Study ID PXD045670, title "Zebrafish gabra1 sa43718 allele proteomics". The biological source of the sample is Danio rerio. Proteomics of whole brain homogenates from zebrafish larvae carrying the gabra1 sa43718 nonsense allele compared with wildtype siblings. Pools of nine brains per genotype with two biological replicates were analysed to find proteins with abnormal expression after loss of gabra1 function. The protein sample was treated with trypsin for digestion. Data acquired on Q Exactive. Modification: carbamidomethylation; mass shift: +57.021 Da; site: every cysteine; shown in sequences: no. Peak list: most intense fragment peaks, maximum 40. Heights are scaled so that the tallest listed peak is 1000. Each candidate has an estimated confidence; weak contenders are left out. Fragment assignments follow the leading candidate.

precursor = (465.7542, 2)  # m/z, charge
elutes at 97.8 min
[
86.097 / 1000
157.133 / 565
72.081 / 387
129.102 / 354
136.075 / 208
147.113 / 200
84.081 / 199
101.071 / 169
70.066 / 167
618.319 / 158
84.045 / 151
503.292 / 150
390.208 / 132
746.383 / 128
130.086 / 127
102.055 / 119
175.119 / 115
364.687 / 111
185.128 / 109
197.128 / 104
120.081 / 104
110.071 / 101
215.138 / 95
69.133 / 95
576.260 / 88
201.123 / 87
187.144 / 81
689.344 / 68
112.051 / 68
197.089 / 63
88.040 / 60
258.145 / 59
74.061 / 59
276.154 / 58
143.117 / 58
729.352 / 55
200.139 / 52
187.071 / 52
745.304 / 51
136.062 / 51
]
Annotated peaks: 84.045 -> immonium Q-NH3, 86.097 -> immonium L/I, 88.040 -> immonium D, 101.071 -> immonium Q, 157.133 -> a2+, 175.119 -> y1+, 185.128 -> b2+, 201.123 -> LS internal, 364.687 -> y6-H2O++, 390.208 -> y3+, 503.292 -> y4+, 618.319 -> y5+, 729.352 -> y6-NH3+, 746.383 -> y6+
Likeliest peptide: ALQDLSQR
Chance of being right: 99%
Molecular formula: C38H67N13O14; Calculated monoisotopic mass: 929.4930 Da; Matched intensity: 49%; Bonds covered: 5 of 7; Organism: Danio rerio